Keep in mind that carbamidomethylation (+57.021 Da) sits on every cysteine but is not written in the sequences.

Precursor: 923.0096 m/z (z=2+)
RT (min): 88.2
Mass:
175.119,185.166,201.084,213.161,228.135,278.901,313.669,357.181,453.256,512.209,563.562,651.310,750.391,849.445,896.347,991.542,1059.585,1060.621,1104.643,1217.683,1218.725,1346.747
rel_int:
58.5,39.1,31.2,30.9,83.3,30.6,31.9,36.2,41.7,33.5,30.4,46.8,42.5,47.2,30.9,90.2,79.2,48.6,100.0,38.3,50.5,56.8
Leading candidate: VQEAAEILGLKEFLER, 0.90
Modified residues: none | Molecular formula: C83H137N21O26 | Calculated monoisotopic mass: 1844.0044 Da | Precursor error: +0.2 ppm | Bond coverage: 6 of 15 | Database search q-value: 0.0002 | Order not shown by the fragments: V1-Q2, E6-I7, G9-E15
Annotated peaks:
1104.643 → y9
991.542 → y8
228.135 → b2
175.119 → y1
1346.747 → y11
357.181 → b3

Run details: The analysed material came from Streptococcus pneumoniae TIGR4. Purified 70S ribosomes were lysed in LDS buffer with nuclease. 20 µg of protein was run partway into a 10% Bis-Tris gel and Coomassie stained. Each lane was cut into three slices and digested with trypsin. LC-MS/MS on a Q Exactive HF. Conditions of this sample: strain: TIGR4; material: purified 70S ribosome; extract: in-gel trypsin digest, three gel slices. Digestion was done with trypsin. Note that the instrument was Q Exactive HF.